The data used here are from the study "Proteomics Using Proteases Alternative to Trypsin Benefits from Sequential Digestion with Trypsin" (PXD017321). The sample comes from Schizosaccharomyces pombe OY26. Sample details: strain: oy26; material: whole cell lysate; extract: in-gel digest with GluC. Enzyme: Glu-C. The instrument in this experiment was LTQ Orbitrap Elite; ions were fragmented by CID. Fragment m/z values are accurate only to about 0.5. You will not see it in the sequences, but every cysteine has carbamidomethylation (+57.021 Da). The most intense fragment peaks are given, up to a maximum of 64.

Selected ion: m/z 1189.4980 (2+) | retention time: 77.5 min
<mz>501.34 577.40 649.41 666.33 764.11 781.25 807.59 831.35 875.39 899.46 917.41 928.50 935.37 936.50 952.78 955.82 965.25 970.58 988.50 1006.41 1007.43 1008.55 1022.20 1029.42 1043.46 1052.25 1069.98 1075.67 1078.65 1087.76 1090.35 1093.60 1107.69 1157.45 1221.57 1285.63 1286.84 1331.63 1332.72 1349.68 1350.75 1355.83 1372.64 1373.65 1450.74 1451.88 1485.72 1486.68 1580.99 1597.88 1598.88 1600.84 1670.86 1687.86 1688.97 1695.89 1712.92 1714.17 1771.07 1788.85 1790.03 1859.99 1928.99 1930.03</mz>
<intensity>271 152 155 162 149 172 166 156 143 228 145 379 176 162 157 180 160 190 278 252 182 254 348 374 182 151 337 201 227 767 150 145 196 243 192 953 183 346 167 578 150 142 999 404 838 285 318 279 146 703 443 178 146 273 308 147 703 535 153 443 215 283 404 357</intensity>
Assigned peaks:
666.33,y6+
781.25,y7+ +D
928.50,y8+ +F
1029.42,y9+ +T
1157.45,y10+ +Q
1285.63,y11+ +K
1372.64,y12+ +S
1485.72,y13+ +L
1600.84,y14+ +D
1687.86,y15+ +S
1788.85,y16+ +T
1859.99,y17+ +A
1006.41,b11+
1093.60,b12+ +S
1221.57,b13+ +K
1349.68,b14+ +Q
1450.74,b15+ +T
1597.88,b16+ +F
1712.92,b17+ +D
1928.99,b19+ +SE
965.25,b19++
1022.20,b20++ +N
1087.76,b21++ +M
1670.86,y15-NH3+
501.34,b6-H2O+
875.39,b10-H2O+
988.50,b11-H2O+
1331.63,b14-H2O+
1695.89,b17-NH3+
1007.43,b11+ isotope
1350.75,b14+ isotope
1373.65,y12+ isotope
1451.88,b15+ isotope
1486.68,y13+ isotope
1598.88,b16+ isotope
1688.97,y15+ isotope
1790.03,y16+ isotope
1930.03,b19+ isotope
Candidate: ASSTGDATSDLSKQTFDSENMGE
Certainty: high, 99%
Chemical formula: C94H148N26O44S; Cleavages seen: 15 of 22; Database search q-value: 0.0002; Protein match: Probable eukaryotic translation initiation factor 2 subunit beta (tif212, P56329); Location: 136-158; Observed mass: 2376.981 Da; Residues the ladder does not order: A1-D6, S18-E19, G22-E23